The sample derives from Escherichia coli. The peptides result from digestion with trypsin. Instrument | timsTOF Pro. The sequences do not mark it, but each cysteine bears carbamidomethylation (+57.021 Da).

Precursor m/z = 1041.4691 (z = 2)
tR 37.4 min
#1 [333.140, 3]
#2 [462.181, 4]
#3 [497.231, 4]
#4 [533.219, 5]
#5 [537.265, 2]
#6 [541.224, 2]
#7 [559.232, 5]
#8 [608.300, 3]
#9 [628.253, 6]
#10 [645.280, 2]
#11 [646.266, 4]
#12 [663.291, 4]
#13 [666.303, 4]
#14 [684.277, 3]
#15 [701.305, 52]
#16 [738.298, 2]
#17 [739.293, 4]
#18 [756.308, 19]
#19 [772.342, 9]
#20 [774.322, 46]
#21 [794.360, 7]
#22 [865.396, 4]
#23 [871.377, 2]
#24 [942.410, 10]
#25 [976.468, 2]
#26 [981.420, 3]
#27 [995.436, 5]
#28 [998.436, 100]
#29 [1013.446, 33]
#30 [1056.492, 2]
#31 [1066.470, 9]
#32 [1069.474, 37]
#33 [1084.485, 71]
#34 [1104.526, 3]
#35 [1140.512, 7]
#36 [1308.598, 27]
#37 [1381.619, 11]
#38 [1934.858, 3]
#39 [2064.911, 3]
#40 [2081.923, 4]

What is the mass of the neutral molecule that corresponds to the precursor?
Take the m/z, subtract 1.00728, multiply what remains by 2, and you get 2080.924 Da.

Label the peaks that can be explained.
333.140 [y3], 462.181 [y4], 497.231 [int PAAEQ], 533.219 [y5], 537.265 [int PAAAPE], 541.224 [b5-H2O], 559.232 [b5], 628.253 [b6-H2O], 646.266 [b6], 684.277 [y7-NH3], 701.305 [y7], 756.308 [b7-H2O], 772.342 [y8], 774.322 [b7], 871.377 [b8], 942.410 [b9], 995.436 [b10-H2O], 998.436 [y10], 1013.446 [b10], 1056.492 [a11], 1066.470 [b11-H2O], 1069.474 [y11], 1084.485 [b11], 1140.512 [y12], 1308.598 [y14], 1381.619 [b14], 1934.858 [b20], 2081.923 [prec]

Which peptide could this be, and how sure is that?
EATEQSQPAAAPEAPAAEQGE [0.99]

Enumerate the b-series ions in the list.
b5, b6, b7, b8, b9, b10, b11, b14 and b20.

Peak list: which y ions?
y3, y4, y5, y7, y8, y10, y11, y12 and y14.

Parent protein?
Polyribonucleotide nucleotidyltransferase (pnp, Q8X9M3), residues 691 to 711.

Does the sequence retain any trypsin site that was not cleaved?
The peptide contains none.